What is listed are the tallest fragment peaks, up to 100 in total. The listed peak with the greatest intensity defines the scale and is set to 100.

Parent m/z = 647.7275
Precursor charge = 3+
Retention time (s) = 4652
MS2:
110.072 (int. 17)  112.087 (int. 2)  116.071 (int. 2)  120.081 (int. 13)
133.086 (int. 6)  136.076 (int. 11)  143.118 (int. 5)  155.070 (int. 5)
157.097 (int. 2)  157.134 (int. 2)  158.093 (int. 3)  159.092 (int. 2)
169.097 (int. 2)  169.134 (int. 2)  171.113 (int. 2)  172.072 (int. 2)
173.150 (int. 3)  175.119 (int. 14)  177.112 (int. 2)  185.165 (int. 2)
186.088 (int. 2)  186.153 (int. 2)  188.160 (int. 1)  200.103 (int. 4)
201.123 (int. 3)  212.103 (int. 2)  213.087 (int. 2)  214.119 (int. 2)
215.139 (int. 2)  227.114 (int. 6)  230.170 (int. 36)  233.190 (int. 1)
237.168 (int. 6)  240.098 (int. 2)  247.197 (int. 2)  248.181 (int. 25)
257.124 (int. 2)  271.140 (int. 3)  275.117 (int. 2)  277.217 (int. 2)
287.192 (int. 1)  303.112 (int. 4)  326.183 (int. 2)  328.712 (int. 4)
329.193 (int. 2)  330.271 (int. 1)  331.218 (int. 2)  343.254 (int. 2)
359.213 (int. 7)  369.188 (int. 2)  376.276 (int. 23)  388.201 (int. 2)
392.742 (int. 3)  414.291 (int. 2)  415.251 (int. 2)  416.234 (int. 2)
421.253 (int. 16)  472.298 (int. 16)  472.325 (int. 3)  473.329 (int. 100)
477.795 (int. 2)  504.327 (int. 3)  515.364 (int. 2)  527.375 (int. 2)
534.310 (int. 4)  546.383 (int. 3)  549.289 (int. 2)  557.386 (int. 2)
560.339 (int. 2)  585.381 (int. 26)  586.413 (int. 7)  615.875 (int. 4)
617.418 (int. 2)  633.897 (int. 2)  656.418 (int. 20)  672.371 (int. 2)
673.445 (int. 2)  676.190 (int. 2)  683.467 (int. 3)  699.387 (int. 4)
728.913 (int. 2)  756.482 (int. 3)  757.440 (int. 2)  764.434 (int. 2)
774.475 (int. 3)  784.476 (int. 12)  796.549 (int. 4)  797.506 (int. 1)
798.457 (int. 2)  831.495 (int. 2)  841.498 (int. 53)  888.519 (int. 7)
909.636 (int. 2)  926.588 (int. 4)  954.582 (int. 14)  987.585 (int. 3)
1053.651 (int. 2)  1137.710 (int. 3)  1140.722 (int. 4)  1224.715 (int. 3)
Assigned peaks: 376.28 is y1 +K(tmt), 473.33 is y2 +P, 237.17 is y2(2+), 586.41 is y3 +I, 774.48 is y5 +GM, 831.50 is y6 +G, 888.52 is y7 +G, 987.59 is y8 +V, 359.21 is b1 +(tmt)-E, 472.30 is b2 +L, 585.38 is b3 +I, 656.42 is b4 +A, 784.48 is b5 +Q, 841.50 is b6 +G, 954.58 is b7 +I, 1053.65 is b8 +V, 1224.72 is b11 +GGG, 331.22 is a1, 557.39 is a3, 756.48 is a5, 926.59 is a7, 143.12 is internal GI-CO, 157.10 is internal VG, 158.09 is internal QG-CO, 171.11 is internal GI, 172.07 is internal GGG, 186.09 is internal QG, 200.10 is internal AQ, 214.12 is internal VGG, 257.12 is internal AQG, 271.14 is internal VGGG, 303.11 is internal GGGM, 230.17 is whole tag
Leading candidate: (tmt)-ELIAQGIVGGGMIPK(tmt) - 99%
Modifications: a TMT 6/10/11-plex tag on the N-terminus and a TMT 6/10/11-plex tag on K15
Explained intensity: 61%
Protein's organism: Synechococcus elongatus
Neutral mass: 1940.161 Da
Apparently also in the isolation window: (tmt)-GPVSEVETAVEAGLK(tmt) (3+, m/z 648.71): 546.38 is y3, 617.42 is y4, 699.39 is b5, 798.46 is b6

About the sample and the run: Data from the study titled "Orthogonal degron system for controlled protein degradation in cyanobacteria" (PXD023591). The sample analysed here came from Synechococcus elongatus PCC 7942 = FACHB-805. Proteins were digested with trypsin.